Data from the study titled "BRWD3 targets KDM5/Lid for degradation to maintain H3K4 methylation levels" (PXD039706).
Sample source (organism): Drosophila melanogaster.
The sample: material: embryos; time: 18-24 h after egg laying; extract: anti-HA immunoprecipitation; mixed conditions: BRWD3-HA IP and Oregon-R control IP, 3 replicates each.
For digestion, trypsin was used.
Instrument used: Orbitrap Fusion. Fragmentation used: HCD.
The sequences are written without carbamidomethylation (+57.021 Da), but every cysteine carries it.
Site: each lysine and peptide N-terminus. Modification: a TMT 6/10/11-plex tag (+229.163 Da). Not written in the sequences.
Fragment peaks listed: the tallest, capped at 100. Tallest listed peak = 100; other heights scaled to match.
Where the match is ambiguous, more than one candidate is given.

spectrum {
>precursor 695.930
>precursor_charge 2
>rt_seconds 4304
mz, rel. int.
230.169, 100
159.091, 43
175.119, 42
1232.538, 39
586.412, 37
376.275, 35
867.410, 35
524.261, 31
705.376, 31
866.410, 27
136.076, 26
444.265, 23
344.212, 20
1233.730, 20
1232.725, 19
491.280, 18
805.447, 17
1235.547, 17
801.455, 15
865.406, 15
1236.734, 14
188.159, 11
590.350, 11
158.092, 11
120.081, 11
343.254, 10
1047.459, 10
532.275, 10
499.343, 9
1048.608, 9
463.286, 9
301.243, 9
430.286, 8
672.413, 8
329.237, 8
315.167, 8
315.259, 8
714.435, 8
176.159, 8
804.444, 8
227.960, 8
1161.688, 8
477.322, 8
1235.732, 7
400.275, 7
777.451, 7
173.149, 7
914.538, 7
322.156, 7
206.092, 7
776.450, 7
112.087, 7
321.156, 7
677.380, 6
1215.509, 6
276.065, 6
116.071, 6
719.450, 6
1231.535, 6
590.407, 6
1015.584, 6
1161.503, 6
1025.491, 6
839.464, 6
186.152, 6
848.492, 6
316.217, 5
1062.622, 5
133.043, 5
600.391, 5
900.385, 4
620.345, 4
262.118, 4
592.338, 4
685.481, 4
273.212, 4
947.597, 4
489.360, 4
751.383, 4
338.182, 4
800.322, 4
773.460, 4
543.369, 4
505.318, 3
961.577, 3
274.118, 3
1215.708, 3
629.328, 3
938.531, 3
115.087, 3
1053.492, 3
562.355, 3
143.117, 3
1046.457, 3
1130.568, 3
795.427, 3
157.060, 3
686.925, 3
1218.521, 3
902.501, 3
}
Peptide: LSLEEITK
Confidence: 90%
PTMs: only the fixed ones
Formula: C57[13C]8H113N11[15N]2O19
Monoisotopic mass: 1389.8485 Da
Intensity explained: 22%
Backbone bonds with an ion: 7 of 7
Protein: Glycine--tRNA ligase (GlyRS, Q9VUK8)
Position in protein: 554-561
Taxon: Drosophila melanogaster
Precursor neutral mass: 1389.845 Da
Fragment matches: whole tag at 230.169; y1 at 376.275; b5 at 801.455; b1 at 343.254; y7 at 1048.608; b2 at 430.286; b4 at 672.413; a1 at 315.259; y2 at 477.322; b6 at 914.538; y4 at 719.450; y3 at 590.407; b7 at 1015.584; y5 at 848.492; a5 at 773.460; b3 at 543.369; y6 at 961.577; precursor-H2O 2+ at 686.925